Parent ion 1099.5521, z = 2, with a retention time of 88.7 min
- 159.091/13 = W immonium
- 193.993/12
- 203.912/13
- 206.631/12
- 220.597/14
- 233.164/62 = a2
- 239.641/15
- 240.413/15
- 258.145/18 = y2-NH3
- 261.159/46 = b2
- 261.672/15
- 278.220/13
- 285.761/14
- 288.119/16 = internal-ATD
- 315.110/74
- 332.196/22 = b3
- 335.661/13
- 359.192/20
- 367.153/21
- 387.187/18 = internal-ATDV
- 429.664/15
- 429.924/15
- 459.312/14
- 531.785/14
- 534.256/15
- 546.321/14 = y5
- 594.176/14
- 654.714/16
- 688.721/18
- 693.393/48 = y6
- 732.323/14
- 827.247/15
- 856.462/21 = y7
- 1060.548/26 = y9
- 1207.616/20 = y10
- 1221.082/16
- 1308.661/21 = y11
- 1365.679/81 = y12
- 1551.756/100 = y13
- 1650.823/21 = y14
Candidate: FIATDVWGTFGFYFASLQK, 0.99
Modified residues: none | Theoretical neutral mass: 2197.0884 Da | Intensity explained: 57% | Bonds covered: 11 of 18 | Observed mass: 2197.090 Da

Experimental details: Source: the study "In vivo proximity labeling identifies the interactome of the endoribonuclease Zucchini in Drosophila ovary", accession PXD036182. The biological material was derived from Drosophila melanogaster. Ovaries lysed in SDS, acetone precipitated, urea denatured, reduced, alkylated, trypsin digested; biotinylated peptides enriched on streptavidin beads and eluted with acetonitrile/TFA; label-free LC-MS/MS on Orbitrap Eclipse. Protein cleavage by trypsin. Instrument: Orbitrap Eclipse (fragmentation by HCD).